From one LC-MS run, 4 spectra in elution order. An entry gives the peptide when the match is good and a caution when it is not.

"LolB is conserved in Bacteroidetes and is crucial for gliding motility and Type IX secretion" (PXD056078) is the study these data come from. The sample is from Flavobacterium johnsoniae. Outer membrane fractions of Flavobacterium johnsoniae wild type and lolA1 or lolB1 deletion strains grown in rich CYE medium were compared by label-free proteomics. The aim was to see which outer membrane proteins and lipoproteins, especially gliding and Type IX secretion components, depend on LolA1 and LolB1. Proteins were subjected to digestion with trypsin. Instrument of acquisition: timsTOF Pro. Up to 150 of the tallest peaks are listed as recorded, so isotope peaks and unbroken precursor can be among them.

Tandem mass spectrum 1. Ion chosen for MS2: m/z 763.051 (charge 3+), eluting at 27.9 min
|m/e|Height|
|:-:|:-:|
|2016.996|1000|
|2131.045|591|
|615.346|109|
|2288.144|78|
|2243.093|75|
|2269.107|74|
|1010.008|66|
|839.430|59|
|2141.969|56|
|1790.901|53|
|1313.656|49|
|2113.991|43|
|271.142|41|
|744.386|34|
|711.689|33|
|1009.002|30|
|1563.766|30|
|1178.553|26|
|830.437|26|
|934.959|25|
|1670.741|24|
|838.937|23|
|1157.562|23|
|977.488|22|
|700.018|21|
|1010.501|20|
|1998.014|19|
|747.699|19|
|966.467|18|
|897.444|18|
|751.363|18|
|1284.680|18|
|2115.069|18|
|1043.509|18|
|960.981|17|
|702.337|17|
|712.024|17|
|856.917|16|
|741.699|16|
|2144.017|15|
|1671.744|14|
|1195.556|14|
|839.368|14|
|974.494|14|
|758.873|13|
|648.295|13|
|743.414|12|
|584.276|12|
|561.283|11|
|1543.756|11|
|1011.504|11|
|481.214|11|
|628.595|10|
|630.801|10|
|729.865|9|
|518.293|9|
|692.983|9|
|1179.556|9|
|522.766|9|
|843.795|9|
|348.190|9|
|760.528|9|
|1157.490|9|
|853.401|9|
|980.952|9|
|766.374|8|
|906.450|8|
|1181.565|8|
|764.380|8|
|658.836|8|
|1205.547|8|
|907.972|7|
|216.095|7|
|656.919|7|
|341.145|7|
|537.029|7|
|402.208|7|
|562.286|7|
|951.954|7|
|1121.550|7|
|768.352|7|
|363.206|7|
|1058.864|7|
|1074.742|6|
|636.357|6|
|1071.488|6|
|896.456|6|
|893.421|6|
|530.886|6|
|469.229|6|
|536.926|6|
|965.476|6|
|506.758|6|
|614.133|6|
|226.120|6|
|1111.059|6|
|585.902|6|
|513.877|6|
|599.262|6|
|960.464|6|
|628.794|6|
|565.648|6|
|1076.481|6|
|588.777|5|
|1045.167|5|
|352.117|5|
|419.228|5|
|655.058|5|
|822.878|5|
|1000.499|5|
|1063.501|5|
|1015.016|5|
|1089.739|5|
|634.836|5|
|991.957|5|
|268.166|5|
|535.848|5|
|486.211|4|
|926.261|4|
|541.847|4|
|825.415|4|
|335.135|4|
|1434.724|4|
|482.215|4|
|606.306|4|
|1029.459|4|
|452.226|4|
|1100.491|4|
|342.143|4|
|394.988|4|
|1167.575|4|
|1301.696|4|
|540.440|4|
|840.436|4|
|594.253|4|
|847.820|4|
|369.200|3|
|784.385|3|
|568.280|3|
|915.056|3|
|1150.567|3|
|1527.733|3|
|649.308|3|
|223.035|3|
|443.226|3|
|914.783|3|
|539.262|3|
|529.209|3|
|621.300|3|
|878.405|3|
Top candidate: GVNPENLEAK[+57.0215]GFGSSQPVASNK
P(correct): 65%
Alternatives: GVNPENLE[+57.0215]AKGFGSSQPVASNK, 5%
Fragment matches, taking the likeliest candidate:
m/z 348.190: y3
m/z 419.228: y4
m/z 518.293: y5
m/z 615.346: y6
m/z 743.414: y7
m/z 830.437: y8
m/z 974.494: y10
m/z 1121.550: y11
m/z 561.283: y11^2
m/z 1434.724: y14
m/z 1563.766: y15
m/z 838.937: y16^2
m/z 1790.901: y17
m/z 2016.996: y19
m/z 1009.002: y19^2
m/z 2131.045: y20
m/z 271.142: b3
m/z 853.401: b8
m/z 1313.656: b12
m/z 934.959: b18^2
m/z 363.206: y7-H2O^2
m/z 951.954: y18-NH3^2
m/z 1000.499: y19-NH3^2
m/z 594.253: b6-NH3
m/z 825.415: a8
m/z 226.120: internal QP
m/z 268.166: internal PVA
m/z 341.145: internal NPE
m/z 443.226: internal EAK[+57.0215]G

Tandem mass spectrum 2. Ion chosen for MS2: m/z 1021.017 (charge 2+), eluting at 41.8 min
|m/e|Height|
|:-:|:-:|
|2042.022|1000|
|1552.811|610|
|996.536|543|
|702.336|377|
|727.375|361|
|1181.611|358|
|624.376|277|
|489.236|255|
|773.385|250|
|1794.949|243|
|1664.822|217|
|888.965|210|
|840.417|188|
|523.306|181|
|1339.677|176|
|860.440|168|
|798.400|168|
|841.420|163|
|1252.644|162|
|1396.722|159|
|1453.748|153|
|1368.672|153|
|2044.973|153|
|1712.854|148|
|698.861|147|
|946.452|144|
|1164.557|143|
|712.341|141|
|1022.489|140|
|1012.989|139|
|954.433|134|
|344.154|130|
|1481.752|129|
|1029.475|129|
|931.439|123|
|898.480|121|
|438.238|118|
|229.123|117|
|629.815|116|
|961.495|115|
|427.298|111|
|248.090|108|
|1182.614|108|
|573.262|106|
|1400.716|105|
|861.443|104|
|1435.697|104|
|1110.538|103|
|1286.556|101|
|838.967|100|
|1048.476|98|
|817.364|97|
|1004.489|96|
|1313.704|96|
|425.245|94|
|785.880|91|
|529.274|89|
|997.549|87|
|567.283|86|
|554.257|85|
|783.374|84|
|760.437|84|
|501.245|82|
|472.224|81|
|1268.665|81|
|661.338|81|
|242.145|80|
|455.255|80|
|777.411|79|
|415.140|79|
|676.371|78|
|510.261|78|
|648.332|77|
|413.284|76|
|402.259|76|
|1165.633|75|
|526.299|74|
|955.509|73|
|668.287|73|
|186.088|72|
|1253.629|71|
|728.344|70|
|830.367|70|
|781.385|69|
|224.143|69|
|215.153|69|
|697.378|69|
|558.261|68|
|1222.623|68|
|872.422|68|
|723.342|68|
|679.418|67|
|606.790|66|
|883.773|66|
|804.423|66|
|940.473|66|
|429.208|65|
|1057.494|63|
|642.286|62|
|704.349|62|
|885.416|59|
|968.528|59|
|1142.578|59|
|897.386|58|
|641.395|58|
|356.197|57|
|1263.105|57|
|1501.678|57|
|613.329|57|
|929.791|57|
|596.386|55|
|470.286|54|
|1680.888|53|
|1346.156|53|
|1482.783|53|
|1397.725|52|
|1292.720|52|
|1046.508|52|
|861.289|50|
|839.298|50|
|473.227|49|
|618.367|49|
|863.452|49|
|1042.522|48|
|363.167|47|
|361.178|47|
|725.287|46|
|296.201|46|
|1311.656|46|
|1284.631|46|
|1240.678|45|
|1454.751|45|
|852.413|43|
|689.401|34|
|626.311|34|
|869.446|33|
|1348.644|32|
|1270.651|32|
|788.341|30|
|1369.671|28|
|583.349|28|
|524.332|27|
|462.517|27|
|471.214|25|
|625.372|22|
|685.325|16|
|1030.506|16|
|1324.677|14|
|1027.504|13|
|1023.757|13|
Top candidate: AGIAPLTTDGVNASAGGVQIND
P(correct): 90%
Fragment matches:
m/z 248.090: y2
m/z 361.178: y3
m/z 489.236: y4
m/z 702.336: y7
m/z 773.385: y8
m/z 931.439: y10
m/z 624.376: b7
m/z 996.536: b11
m/z 1181.611: b13
m/z 1268.665: b14
m/z 1339.677: b15
m/z 1396.722: b16
m/z 1453.748: b17
m/z 1552.811: b18
m/z 1680.888: b19
m/z 344.154: y3-NH3
m/z 685.325: y7-NH3
m/z 1027.504: y11-H2O
m/z 1501.678: y16-NH3
m/z 224.143: b3-H2O
m/z 1435.697: b17-H2O
m/z 186.088: internal AGG
m/z 356.197: internal QIN
m/z 1182.614: b13+i
m/z 1397.725: b16+i
m/z 1454.751: b17+i

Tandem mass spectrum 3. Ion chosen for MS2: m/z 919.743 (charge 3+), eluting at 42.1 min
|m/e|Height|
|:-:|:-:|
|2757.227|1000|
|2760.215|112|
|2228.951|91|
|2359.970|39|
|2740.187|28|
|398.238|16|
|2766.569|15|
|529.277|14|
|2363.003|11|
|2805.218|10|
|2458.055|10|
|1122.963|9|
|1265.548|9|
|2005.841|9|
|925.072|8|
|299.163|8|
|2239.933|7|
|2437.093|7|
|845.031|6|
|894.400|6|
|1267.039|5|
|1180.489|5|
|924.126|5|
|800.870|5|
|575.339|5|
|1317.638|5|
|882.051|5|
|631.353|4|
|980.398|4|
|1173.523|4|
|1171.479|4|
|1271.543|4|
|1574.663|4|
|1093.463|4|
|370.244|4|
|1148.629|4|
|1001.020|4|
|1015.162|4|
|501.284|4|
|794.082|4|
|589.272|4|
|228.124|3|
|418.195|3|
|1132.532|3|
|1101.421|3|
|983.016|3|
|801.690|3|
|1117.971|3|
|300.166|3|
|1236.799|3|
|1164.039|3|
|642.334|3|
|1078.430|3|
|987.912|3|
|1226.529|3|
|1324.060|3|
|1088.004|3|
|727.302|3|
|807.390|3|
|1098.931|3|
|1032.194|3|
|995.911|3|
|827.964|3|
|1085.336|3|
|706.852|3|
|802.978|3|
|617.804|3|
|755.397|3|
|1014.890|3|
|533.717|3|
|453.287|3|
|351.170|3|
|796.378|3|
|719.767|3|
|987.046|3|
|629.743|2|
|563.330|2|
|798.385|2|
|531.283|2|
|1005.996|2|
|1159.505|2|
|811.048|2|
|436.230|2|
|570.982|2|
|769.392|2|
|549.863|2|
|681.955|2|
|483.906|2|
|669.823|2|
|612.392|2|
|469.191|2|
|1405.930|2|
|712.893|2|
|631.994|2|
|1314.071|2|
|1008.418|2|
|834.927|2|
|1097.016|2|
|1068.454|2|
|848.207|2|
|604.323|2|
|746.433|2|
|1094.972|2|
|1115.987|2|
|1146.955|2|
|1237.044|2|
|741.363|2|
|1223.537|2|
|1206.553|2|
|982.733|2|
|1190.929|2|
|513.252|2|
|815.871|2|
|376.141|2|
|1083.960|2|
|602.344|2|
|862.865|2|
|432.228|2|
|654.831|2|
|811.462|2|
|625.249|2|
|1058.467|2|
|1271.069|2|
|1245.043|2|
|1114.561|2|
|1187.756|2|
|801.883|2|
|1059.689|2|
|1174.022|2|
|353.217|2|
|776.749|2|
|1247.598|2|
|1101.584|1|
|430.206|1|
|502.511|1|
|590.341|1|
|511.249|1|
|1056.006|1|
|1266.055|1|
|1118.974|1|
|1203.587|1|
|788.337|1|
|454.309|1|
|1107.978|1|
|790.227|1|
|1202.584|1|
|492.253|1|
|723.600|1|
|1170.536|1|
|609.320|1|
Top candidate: INAVMPDGTAVTTMDAQSYYTTVGGR with a calcium ion in place of two protons (+37.947 Da) (unlocalised)
P(correct): 40%
Fragment matches:
m/z 1202.584: y11
m/z 894.400: y16^2
m/z 2228.951: y21
m/z 2359.970: y22
m/z 1180.489: y22^2
m/z 1265.548: y24^2
m/z 882.051: y25^3
m/z 398.238: b4
m/z 529.277: b5
m/z 741.363: b7
m/z 798.385: b8
m/z 1171.479: y22-H2O^2
m/z 1314.071: y25-NH3^2
m/z 370.244: a4
m/z 501.284: a5
m/z 2757.227: parent
m/z 1203.587: y11+i
m/z 1266.055: y24^2+i

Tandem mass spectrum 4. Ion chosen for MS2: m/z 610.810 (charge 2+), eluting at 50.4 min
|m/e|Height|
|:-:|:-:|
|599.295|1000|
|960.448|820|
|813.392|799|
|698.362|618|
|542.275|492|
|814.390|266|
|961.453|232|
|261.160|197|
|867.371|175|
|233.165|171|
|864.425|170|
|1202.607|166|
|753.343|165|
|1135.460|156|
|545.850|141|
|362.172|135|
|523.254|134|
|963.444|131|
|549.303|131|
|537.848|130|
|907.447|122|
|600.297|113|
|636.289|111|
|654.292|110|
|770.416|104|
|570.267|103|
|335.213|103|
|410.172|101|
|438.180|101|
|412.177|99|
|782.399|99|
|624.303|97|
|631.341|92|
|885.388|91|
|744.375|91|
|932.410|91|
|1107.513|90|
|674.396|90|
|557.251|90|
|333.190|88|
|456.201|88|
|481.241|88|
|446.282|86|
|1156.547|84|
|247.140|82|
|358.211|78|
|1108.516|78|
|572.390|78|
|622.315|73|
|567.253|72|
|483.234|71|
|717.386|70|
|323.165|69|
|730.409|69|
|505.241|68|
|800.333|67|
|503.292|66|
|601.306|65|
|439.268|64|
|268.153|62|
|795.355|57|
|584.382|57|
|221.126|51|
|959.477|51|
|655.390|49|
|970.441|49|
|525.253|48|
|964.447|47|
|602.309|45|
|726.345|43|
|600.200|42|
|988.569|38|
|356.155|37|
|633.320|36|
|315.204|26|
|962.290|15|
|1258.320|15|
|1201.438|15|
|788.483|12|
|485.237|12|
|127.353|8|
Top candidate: LFFN[+0.9840]VGGFYR
P(correct): 99%
Fragment matches:
m/z 542.275: y4
m/z 599.295: y5
m/z 698.362: y6
m/z 813.392: y7
m/z 960.448: y8
m/z 1107.513: y9
m/z 261.160: b2
m/z 523.254: b4
m/z 622.315: b5
m/z 525.253: y4-NH3
m/z 505.241: b4-H2O
m/z 233.165: a2
m/z 362.172: internal FN[+0.9840]V
m/z 410.172: internal FFN[+0.9840]
m/z 600.297: y5+i
m/z 601.306: y5+2i
m/z 602.309: y5+3i
m/z 814.390: y7+i
m/z 961.453: y8+i
m/z 1108.516: y9+i